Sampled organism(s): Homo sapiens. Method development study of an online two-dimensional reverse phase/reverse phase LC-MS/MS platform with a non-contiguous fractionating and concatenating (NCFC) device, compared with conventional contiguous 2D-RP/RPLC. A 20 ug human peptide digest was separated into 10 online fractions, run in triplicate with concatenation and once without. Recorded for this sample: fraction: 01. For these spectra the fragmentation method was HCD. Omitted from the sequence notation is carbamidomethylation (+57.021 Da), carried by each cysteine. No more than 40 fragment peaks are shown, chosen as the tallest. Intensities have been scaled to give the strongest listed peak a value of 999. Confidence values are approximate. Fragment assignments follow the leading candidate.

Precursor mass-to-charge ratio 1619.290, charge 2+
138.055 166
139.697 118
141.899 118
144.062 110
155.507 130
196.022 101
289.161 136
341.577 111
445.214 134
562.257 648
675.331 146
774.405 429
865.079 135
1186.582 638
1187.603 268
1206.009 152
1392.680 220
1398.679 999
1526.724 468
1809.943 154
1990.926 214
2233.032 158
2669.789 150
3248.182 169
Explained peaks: 289.161 y(3) +GGR; 562.257 y(6) +GTD; 675.331 y(7) +L; 774.405 y(8) +V; 1186.582 y(12); 1398.679 y(14) +PD; 1526.724 y(15) +Q; 1392.680 b(12)-18
Candidate sequences:
* SVFDSLNLEEIYNSVQPDPESVVLGTDGGR as its M+1 isotope, toss-up
* SVFDSLNLEEIYN[Deamidated]SVQPDPESVVLGTDGGR, long shot
The 1 Da shift has two readings: isotope or deamidation.
Measured neutral mass: 3236.565 Da (M+1 peak)